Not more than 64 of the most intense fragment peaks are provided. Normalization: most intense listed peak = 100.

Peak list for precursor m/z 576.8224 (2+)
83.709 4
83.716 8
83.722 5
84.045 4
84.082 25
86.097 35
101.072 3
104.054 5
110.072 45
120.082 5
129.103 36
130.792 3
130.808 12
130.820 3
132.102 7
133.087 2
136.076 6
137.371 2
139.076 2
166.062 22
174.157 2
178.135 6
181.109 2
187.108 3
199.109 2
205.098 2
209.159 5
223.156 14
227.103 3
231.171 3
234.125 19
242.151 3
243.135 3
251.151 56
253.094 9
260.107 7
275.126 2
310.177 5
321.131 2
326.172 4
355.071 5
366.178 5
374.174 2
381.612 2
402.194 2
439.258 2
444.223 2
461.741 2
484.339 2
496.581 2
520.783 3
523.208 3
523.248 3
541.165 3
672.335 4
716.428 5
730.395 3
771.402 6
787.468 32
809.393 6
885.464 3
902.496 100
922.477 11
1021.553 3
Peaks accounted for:
902.496	y8
251.151	b2
110.072	Imm-H
86.097	Imm-L/I
787.468	y7
223.156	a2
922.477	b8
253.094	internal HD
132.102	y1
809.393	b7
366.178	b3
716.428	y6
1021.553	b9
885.464	y8-NH3
231.171	y2
444.223	internal DATR
461.741	b8^2
Candidate peptides: {"LHDATRDLVL": "99%"}
Elemental formula: C50H85N15O16
Monoisotopic mass: 1151.6299 Da
Intensity explained: 57%
Bonds covered: 6 of 9
Measured neutral mass: 1151.630 Da
Order not fixed by the main ion series: L1-H2, T5-D7

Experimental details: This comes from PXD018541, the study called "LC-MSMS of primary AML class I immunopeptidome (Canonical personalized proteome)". The sample comes from Homo sapiens. Sample conditions: material: leukemic blasts; clinical group: acute myeloid leukemia; extract: MHC class I peptides. The peptides under study were measured in the absence of a protease digestion step. Run on Q Exactive HF.